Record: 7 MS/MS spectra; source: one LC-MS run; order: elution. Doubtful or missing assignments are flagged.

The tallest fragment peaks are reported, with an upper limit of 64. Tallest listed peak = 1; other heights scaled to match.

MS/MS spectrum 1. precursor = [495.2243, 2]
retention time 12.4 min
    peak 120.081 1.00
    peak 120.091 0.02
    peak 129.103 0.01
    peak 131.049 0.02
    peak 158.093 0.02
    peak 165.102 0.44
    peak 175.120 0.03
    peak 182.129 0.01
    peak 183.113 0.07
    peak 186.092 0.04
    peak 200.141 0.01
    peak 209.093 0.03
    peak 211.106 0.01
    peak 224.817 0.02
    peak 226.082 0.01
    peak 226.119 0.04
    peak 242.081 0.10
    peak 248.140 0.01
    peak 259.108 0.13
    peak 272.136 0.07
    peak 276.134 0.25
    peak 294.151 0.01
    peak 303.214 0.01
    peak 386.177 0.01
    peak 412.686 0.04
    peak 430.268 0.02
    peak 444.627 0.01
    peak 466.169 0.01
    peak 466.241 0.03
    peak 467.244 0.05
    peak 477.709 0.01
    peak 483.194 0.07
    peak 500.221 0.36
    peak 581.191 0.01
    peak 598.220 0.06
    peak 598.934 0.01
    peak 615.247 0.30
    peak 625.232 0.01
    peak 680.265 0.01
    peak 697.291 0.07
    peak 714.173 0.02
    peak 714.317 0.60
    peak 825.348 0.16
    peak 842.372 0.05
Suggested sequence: FQVDNNN[Ammonia-loss]R, probability 45%; or FQVDNN[Ammonia-loss]NR, probability 15%; or FQVDN[Ammonia-loss]NNR, probability 10%
Positional isomers that this scan does not fully resolve.
Peak assignments (first sequence):
imm. F: 120.081
y1-NH3: 158.093
y1: 175.120
a2: 248.140
b2-NH3: 259.108
y2: 272.136
b2: 276.134
y3: 386.177
y7-H2O^2: 412.686
y4-NH3: 483.194
y4: 500.221
y5-NH3: 598.220
y5: 615.247
y6-NH3: 697.291
y6: 714.317
y7-NH3: 825.348
y7: 842.372

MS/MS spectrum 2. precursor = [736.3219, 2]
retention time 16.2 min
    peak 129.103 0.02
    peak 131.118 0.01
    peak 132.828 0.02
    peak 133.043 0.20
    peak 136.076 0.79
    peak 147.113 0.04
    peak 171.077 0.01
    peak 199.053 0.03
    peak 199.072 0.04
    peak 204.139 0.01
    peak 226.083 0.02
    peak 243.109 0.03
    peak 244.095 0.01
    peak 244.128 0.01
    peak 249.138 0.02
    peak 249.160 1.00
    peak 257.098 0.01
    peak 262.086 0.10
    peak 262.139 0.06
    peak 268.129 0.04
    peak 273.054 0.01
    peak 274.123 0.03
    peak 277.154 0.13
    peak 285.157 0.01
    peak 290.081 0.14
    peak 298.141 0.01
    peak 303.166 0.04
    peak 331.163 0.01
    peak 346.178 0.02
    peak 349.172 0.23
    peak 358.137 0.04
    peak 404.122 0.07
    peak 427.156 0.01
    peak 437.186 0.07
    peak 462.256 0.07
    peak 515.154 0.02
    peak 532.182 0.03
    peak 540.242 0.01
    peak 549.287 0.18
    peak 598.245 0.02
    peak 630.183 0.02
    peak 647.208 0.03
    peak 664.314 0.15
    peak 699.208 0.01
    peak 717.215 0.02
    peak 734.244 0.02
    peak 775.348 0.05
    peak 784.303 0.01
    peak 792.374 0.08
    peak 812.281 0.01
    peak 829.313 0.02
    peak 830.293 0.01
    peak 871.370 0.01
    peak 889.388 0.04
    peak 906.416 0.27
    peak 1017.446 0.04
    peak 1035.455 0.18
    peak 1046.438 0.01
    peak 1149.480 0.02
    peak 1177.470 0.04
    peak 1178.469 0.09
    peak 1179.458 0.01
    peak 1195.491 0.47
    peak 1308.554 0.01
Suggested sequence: YIC[Carbamidomethyl]ENQDSISS[Formyl]K, probability 90%
Formula: C60H94N16O25S
Matched intensity: 89%
Backbone bonds with an ion: 10 of 11
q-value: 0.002
Protein: Albumin (ALB, P02768)
Location: 287-298
Peak assignments:
y1-H2O: 129.103
imm. C(cam): 133.043
imm. Y: 136.076
y1: 147.113
internal EN-H2O: 226.083
internal NQ: 243.109
internal EN: 244.095
y2-H2O: 244.128
a2: 249.160
internal C[Carbamidomethyl]E-CO: 262.086
y2: 262.139
internal IC[Carbamidomethyl]: 274.123
b2: 277.154
internal C[Carbamidomethyl]E: 290.081
y3-H2O: 331.163
y3: 349.172
internal NQD: 358.137
internal C[Carbamidomethyl]EN: 404.122
b3: 437.186
y4: 462.256
internal C[Carbamidomethyl]ENQ: 532.182
y5: 549.287
y10^2: 598.245
y6: 664.314
y7-NH3: 775.348
y7: 792.374
y8-NH3: 889.388
y8: 906.416
y9-H2O: 1017.446
y9: 1035.455
y10-H2O: 1177.470
y10-NH3: 1178.469
y10: 1195.491

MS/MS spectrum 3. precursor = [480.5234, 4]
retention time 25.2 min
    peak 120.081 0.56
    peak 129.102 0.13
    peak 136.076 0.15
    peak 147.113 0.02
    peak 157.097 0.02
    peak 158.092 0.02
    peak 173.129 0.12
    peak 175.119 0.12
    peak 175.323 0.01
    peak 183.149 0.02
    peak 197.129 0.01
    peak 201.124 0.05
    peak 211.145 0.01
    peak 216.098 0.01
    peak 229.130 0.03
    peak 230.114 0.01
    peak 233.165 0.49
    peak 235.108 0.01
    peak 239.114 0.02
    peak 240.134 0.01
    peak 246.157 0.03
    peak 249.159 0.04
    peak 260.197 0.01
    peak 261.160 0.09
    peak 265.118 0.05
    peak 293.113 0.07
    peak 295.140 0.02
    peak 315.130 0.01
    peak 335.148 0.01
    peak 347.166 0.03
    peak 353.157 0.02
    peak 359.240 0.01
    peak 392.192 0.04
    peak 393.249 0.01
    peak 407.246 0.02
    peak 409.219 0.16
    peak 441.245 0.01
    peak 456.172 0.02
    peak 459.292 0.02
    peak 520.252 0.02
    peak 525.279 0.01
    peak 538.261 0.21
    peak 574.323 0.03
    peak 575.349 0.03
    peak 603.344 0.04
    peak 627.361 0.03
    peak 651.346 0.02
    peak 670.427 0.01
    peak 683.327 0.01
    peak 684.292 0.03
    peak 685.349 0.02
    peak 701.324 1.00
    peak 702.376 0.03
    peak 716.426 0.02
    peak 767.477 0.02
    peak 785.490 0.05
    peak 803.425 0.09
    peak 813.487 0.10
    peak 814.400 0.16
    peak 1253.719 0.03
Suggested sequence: LSINTHPSQKPLSIT[Formyl]VR, probability 15%; or LSINTHPSQKPLS[Formyl]ITVR, probability 10%; or LSINTHPS[Formyl]QKPLSITVR, probability 10%
Positional isomers that this scan does not fully resolve.
Peak assignments (first sequence):
y1-NH3: 158.092
a2: 173.129
y1: 175.119
b2: 201.124
y7^2: 407.246
y5: 603.344
y11^2: 627.361
b13^2: 702.376
y6: 716.426
y14^2: 803.425
y7: 813.487
y11: 1253.719

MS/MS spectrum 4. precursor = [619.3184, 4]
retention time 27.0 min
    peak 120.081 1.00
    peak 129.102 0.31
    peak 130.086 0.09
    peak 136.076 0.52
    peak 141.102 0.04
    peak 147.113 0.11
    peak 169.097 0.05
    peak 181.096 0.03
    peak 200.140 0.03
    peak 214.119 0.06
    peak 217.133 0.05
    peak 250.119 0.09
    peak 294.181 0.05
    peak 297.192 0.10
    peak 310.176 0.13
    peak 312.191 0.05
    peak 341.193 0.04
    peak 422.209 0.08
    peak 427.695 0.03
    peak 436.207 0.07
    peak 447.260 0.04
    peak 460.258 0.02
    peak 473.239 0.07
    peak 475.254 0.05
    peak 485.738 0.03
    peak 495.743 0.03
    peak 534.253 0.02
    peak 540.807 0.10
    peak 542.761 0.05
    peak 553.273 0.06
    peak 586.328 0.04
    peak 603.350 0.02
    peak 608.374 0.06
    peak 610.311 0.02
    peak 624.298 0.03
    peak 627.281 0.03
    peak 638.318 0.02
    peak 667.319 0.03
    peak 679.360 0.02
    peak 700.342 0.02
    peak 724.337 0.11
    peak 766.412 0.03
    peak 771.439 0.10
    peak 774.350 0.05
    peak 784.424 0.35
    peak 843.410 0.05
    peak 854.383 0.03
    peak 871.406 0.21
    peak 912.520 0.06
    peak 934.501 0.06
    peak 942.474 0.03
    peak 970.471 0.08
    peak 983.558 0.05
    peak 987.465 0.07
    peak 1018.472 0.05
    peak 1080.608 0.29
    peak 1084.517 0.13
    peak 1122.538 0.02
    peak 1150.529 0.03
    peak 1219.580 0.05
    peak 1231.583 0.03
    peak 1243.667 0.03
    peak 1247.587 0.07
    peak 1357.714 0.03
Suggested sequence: FPSRPDNGFVNYPAKPTLYYK, probability 99%
Formula: C118H168N28O31
Matched intensity: 77%
Backbone bonds with an ion: 13 of 20
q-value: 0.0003
Protein: Beta-2-glycoprotein 1 (APOH, P02749)
Location: 207-227
Peak assignments:
imm. F: 120.081
y1-H2O: 129.102
y1-NH3: 130.086
imm. Y: 136.076
internal PA-CO: 141.102
y1: 147.113
internal PA: 169.097
internal AK: 200.140
internal VN: 214.119
a2: 217.133
internal PTL-H2O: 294.181
internal PAK: 297.192
y2: 310.176
internal PTL: 312.191
internal PSR: 341.193
b8-NH3^2: 427.695
b8^2: 436.207
internal YPAK: 460.258
y3: 473.239
internal PTLY: 475.254
y9^2: 540.807
internal PSRPD: 553.273
y4: 586.328
internal PAKPTL: 608.374
internal PTLYY: 638.318
internal PSRPDN: 667.319
y11^2: 679.360
b6: 700.342
y6-H2O: 766.412
y6: 784.424
a8: 843.410
b8-NH3: 854.383
b8: 871.406
y7: 912.520
y8: 983.558
b9: 1018.472
y9: 1080.608
b11: 1231.583
y10: 1243.667
y11: 1357.714

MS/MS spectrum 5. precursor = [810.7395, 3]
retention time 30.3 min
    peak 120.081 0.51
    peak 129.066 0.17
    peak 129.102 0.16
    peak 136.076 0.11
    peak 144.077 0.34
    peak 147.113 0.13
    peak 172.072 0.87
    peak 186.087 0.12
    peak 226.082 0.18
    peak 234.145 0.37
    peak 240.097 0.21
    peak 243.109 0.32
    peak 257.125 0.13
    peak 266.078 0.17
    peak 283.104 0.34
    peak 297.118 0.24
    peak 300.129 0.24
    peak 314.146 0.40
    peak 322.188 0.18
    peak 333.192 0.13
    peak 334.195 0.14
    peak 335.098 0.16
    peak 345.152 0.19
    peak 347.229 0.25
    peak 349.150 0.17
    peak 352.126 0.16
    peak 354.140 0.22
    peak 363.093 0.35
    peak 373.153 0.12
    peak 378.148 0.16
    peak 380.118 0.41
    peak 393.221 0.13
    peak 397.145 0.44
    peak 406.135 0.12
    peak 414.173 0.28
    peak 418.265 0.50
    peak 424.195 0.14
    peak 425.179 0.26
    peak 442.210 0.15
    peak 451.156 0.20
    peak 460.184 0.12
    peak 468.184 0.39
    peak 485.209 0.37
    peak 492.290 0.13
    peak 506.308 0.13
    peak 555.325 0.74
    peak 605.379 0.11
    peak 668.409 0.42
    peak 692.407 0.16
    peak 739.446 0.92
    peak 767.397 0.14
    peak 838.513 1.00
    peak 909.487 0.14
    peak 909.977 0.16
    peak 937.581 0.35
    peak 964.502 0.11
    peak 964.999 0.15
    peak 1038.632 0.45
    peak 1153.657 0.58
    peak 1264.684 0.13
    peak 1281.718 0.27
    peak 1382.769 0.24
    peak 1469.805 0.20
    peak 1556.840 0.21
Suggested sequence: [Carbamyl]-QQNAQGGFSSTQDTVVALHALSK, probability 90%
Formula: C102H164N32O37
Matched intensity: 71%
Backbone bonds with an ion: 19 of 22
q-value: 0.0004
Protein: Alpha-2-macroglobulin (A2M, P01023)
Location: 1241-1263
Peak assignments:
imm. F: 120.081
y1-H2O: 129.102
a1: 144.077
y1: 147.113
b1: 172.072
internal NA: 186.087
y2: 234.145
internal QN: 243.109
internal AQG: 257.125
b2-NH3: 283.104
b2: 300.129
internal QNA: 314.146
internal ALH: 322.188
y3: 347.229
internal GGFS: 349.150
internal ALHA: 393.221
b3-NH3: 397.145
b3: 414.173
y4: 418.265
b4-NH3: 468.184
b4: 485.209
y5: 555.325
y6: 668.409
y7: 739.446
y8: 838.513
y9: 937.581
y19-H2O^2: 964.502
y19-NH3^2: 964.999
y10: 1038.632
y11: 1153.657
y12-NH3: 1264.684
y12: 1281.718
y13: 1382.769
y14: 1469.805
y15: 1556.840

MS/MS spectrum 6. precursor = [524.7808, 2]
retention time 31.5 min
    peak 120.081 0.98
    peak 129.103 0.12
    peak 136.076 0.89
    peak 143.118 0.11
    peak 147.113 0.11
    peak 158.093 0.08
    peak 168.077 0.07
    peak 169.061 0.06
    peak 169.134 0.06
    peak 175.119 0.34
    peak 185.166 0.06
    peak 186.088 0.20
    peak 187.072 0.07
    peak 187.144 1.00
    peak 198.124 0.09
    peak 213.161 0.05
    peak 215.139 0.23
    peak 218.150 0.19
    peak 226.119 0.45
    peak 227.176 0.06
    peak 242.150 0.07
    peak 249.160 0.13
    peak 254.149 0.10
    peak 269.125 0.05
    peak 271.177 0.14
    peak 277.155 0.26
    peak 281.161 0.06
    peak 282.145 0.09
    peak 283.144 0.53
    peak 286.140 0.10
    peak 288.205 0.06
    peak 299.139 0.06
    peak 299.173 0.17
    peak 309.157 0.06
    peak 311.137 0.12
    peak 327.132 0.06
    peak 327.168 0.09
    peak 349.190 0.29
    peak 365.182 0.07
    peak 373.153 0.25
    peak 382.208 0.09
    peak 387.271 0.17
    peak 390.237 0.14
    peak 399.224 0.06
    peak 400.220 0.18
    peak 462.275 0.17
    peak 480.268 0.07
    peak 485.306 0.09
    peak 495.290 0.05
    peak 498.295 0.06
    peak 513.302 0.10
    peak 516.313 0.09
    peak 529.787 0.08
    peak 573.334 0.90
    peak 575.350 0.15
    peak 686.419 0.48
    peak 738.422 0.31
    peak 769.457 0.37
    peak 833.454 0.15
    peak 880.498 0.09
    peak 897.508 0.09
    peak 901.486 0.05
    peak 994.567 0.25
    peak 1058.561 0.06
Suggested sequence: FYYLIMAK, probability 98%
Formula: C53H77N9O11S
Matched intensity: 32%
Backbone bonds with an ion: 6 of 7
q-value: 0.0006
Peak assignments:
imm. F: 120.081
y1-H2O: 129.103
imm. Y: 136.076
y1: 147.113
y2: 218.150
a2: 283.144
b2: 311.137
y3: 349.190
internal YLI: 390.237
y4: 462.275
y6: 738.422
y7: 901.486

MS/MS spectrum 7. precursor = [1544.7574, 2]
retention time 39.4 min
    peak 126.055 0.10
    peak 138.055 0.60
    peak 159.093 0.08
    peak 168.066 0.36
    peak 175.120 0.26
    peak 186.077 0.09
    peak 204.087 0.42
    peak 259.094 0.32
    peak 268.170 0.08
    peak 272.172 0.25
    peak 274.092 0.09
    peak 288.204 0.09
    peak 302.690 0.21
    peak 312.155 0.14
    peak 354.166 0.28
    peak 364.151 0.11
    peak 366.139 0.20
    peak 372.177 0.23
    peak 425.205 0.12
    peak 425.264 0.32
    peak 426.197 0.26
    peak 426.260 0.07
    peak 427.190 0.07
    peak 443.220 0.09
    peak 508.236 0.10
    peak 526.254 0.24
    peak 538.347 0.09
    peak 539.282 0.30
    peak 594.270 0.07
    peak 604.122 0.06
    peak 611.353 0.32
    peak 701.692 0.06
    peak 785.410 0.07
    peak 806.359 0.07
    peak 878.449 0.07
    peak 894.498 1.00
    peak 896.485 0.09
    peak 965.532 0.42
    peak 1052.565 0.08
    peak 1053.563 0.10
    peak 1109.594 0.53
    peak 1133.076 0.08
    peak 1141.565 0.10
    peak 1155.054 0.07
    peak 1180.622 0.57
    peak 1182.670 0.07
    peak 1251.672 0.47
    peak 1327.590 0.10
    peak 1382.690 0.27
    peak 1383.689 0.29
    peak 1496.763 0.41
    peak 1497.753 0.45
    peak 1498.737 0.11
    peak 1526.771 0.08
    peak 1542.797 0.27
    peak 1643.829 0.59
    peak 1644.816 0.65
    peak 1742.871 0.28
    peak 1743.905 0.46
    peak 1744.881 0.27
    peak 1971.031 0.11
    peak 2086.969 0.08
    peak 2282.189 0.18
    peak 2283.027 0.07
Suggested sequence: EELATFDPVDNIVFNMAAGSAPMQLHLR selected as M+2, probability 75%; or EELATFDPVDN[Deamidated]IVFNMAAGSAPMQLHLR selected as M+1, probability 20%
The extra dalton could be deamidation or an isotope peak.
Protein: Apolipoprotein M (APOM, O95445)
Location: 58-85
Peak assignments (first sequence):
y1: 175.120
b2: 259.094
y2: 288.204
internal DPV: 312.155
b3-H2O: 354.166
internal TFD: 364.151
b3: 372.177
b4-H2O: 425.205
y3: 425.264
internal PVDN: 426.197
b4: 443.220
b5-H2O: 526.254
y4: 538.347
internal PVDNI: 539.282
b7: 806.359
y7: 894.498
y8: 965.532
y9: 1052.565
y9 isotope: 1053.563
y10: 1109.594
y11: 1180.622
y12: 1251.672
b12-NH3: 1327.590
y13: 1382.690
y13 isotope: 1383.689
y14: 1496.763
y15: 1643.829
y16: 1742.871

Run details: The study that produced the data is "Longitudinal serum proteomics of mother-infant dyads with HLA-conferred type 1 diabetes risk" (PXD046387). Origin (species): Homo sapiens. Sample details: material: serum; clinical group: HLA-conferred type 1 diabetes risk. The digesting enzyme was trypsin. Tandem mass spectra were obtained on Q Exactive HF by means of HCD fragmentation.